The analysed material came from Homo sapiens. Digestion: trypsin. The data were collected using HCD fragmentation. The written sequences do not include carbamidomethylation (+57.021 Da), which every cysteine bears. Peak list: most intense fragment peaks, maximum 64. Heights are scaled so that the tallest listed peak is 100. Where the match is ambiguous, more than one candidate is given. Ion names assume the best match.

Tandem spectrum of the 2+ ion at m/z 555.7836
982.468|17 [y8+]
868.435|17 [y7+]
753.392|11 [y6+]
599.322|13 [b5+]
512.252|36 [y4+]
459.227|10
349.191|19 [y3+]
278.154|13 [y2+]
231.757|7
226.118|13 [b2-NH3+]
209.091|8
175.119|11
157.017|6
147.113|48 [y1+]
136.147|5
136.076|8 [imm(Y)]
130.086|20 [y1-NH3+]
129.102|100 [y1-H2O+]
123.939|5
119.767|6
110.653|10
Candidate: KNDQIYAMK (secure)
PTMs: none
Chemical formula: C48H79N13O15S
Calculated monoisotopic mass: 1109.5539 Da
Precursor error: -1.2 ppm
Explained intensity: 82%
Bond coverage: 7 of 8
Protein match: Protein kinase C zeta type (PRKCZ, Q05513)
Location: 273-281
Residues whose order the peaks leave open: Q4-I5